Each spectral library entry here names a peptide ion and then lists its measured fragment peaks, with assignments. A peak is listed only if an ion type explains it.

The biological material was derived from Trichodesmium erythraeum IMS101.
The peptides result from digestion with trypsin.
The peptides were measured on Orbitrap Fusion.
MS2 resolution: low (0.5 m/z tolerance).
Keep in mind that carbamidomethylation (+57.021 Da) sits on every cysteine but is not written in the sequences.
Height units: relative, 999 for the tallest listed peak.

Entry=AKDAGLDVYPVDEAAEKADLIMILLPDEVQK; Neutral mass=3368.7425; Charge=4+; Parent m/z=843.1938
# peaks
275.1 85 [y2]
443.1 94 [b5]
503.2 83 [y4]
601.2 105 [y5-NH3]
623.2 79 [b12++]
671.2 120 [b7]
715.3 999 [y6]
716.2 297 [y6 iso1]
770.3 141 [b8]
828.4 342 [y7]
829.4 193 [y7 iso1]
933.4 227 [b9]
934.4 116 [b9 iso1]
941.5 282 [y8]
942.4 129 [y8 iso1]
979.8 79 [b19++]
1030.4 80 [b10]
1036.4 207 [b20++]
1093.5 181 [b21++]
1215.5 90 [b23++]
Certainty: almost certain, 99%